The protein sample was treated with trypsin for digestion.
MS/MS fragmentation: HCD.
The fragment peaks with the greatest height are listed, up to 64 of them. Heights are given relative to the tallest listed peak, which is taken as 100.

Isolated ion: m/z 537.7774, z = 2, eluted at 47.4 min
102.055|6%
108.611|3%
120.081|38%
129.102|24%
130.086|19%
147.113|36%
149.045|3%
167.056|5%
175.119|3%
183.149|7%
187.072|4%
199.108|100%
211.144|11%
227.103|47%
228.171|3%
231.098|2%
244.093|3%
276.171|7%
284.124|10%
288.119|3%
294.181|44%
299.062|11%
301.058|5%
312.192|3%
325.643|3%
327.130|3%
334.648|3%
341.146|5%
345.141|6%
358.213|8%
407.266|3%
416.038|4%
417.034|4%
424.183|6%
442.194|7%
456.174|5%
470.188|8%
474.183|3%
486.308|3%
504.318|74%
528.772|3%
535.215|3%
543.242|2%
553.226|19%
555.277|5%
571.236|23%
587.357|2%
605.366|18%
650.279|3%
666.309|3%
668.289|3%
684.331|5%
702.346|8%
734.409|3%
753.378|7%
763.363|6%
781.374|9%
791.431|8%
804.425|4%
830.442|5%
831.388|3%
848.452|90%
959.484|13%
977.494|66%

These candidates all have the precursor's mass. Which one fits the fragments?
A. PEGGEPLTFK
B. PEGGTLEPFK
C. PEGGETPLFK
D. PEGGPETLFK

Option C. Matching the b and y ions to the spectrum gives 12 for A, 13 for B, 16 for C and 12 for D.

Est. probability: 0.99
Marked peaks:
a2 199.108
y8 848.452
y4 504.318
y9 977.494
b2 227.103
y2 294.181
imm(F) 120.081
y1 147.113
y1-H2O 129.102
b6 571.236
y1-NH3 130.086
b6-H2O 553.226
y5 605.366
y9-H2O 959.484
internal-PL 211.144
b3 284.124
b8 781.374
internal-PLF 358.213
b5 470.188
y7 791.431
internal-PL-CO 183.149
y2-H2O 276.171
a8 753.378
a5 442.194
b8-H2O 763.363
imm(E) 102.055
internal-GGET 345.141
b4 341.146
y8-H2O 830.442
internal-EG 187.072
internal-EGG 244.093
b7 668.289
prec-H2O^2+ 528.772
y3 407.266
internal-TPL 312.192
y4-H2O 486.308
b7-H2O 650.279
y6 734.409
internal-GET 288.119
a6 543.242
internal-ET 231.098
y5-H2O 587.357